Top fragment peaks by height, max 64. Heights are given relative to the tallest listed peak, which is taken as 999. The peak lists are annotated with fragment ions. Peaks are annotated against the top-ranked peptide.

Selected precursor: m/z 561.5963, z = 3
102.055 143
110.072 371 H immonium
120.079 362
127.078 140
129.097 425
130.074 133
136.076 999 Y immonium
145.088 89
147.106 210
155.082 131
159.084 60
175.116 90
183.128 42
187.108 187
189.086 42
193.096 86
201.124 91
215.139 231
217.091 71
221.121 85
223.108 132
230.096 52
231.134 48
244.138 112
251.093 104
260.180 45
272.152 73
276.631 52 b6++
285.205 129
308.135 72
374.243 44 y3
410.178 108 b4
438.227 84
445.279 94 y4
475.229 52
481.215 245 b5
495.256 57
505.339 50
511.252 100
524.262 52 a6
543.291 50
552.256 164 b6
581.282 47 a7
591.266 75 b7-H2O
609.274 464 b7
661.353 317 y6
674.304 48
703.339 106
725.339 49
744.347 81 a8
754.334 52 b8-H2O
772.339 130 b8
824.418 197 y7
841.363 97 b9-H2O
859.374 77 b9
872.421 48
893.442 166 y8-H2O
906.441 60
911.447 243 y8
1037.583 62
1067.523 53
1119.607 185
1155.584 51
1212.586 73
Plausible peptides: {"HSGQAAGYSYTDANIK": "99%"}
Molecular formula: C72H107N21O26 | Monoisotopic mass: 1681.7696 Da | Explained intensity: 47% | Observed mass: 1681.767 Da | Residues the ladder does not order: H1-Q4, T11-D12, N14-K16

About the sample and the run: Proteolytic enzyme: trypsin.